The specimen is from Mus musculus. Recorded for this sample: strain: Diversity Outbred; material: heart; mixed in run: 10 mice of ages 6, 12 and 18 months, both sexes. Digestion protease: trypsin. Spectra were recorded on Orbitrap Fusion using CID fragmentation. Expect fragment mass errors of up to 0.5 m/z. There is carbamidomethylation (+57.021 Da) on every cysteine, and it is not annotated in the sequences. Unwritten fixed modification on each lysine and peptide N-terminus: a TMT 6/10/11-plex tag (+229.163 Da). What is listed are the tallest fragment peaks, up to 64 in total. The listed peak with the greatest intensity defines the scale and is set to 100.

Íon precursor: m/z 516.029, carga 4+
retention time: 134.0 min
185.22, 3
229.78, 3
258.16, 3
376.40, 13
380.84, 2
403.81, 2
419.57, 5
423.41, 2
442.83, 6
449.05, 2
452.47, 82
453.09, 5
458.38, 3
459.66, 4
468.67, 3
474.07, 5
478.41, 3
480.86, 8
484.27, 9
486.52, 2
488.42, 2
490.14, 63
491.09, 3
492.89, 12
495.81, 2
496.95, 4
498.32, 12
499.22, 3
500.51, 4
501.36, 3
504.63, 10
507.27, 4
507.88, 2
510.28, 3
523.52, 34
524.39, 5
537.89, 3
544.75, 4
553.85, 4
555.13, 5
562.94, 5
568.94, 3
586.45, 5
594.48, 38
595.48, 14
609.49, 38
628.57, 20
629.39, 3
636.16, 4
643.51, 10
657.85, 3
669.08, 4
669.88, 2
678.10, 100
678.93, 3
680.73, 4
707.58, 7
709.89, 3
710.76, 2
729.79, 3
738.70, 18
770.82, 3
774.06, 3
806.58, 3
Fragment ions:
376.40: y1
523.52: y2
594.48: y3
707.58: y4
628.57: y8^2
738.70: y10^2
492.89: y10^3
774.06: y11^2
458.38: b2
586.45: b4
643.51: b5
806.58: b6
609.49: b9^2
678.10: b10^2
498.32: b3-NH3 or y6^2
524.39: y2 13C
595.48: y3 13C
ID: NNGAGYFLEHLAFK with a sodium ion in place of a proton (+21.982 Da) (unlocalised) (good)
From protein: Cytochrome b-c1 complex subunit 1, mitochondrial (Uqcrc1, Q9CZ13)
Residues: 86-99
Precursor neutral mass: 2060.087 Da